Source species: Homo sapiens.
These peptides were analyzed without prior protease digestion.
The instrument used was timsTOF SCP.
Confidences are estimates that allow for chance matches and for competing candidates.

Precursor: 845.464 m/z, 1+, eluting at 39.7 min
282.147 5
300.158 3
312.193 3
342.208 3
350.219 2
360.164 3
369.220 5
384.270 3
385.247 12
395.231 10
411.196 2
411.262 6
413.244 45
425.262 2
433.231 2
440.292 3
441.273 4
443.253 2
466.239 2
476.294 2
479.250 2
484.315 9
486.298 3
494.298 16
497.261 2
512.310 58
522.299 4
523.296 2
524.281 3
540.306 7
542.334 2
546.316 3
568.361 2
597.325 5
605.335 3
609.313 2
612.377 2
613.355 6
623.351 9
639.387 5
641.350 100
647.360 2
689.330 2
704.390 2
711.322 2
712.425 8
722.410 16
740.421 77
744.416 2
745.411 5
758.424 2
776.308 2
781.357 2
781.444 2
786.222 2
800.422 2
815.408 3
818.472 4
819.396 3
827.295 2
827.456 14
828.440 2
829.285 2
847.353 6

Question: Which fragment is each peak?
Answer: 300.16 is b3, 312.19 is int(PTL), 342.21 is int(LVE), 385.25 is a4, 395.23 is b4-H2O, 411.26 is int(PTLV), 413.24 is b4, 433.23 is y4, 441.27 is int(LVEV), 443.25 is int(TLVE), 484.32 is a5, 494.30 is b5-H2O, 512.31 is b5, 540.31 is int(PTLVE), 546.32 is y5, 613.36 is a6, 641.35 is b6, 647.36 is y6, 712.43 is a7, 722.41 is b7-H2O, 740.42 is b7, 744.42 is y7, 827.46 is precursor-H2O, 828.44 is precursor-NH3

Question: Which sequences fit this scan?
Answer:
1) TPTLVEVS - high

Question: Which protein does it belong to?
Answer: Albumin (ALB, P02768), residues 444 to 451; the same sequence is also encoded elsewhere (other genes: 1).